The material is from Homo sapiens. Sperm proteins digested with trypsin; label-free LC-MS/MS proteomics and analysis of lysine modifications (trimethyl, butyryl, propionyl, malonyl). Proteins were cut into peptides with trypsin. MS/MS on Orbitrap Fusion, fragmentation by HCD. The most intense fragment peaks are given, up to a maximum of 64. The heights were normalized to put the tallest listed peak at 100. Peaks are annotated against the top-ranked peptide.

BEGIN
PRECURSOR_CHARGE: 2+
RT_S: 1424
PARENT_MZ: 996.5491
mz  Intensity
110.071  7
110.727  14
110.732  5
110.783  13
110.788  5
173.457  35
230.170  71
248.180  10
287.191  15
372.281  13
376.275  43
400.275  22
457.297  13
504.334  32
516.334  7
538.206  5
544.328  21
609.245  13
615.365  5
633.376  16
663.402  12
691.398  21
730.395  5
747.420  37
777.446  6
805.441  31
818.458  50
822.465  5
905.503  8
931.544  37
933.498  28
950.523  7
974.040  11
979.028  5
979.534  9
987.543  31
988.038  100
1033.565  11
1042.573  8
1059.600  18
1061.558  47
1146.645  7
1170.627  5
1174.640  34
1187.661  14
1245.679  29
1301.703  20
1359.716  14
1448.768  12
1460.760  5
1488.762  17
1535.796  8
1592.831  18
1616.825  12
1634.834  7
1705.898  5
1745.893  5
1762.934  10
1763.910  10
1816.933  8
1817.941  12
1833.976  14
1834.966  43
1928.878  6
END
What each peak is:
230.170 → whole tag
287.191 → b1+
372.281 → a2+
376.275 → y1+
400.275 → b2+
457.297 → b3+
504.334 → y2+
516.334 → a4+
544.328 → b4+
615.365 → y3-H2O+
633.376 → y3+
663.402 → a5+
691.398 → b5+
730.395 → y4-NH3+
747.420 → y4+
777.446 → a6+
805.441 → b6+
818.458 → y5+
905.503 → a7+
931.544 → y6+
933.498 → b7+
987.543 → parent-H2O++
988.038 → parent-NH3++
1033.565 → a8+
1042.573 → y7-NH3+
1059.600 → y7+
1061.558 → b8+
1146.645 → a9+
1170.627 → y8-NH3+
1174.640 → b9+
1187.661 → y8+
1245.679 → b10+
1301.703 → y9+
1359.716 → b11+
1448.768 → y10+
1460.760 → a12+
1488.762 → b12+
1535.796 → y11+
1592.831 → y12+
1616.825 → b13+
1705.898 → y13+
Peptide call: (+229.16)-GLGSFNQQLANEQK(+229.16) (prob. 99%)
Modifications: a TMT 6/10/11-plex tag on the N-terminus and a TMT 6/10/11-plex tag on K14
Elemental formula: C81[13C]8H144N22[15N]2O27
Precursor mass error: -0.3 ppm
Intensity explained: 78%
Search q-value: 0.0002
Taxon: Homo sapiens
Observed mass: 1991.084 Da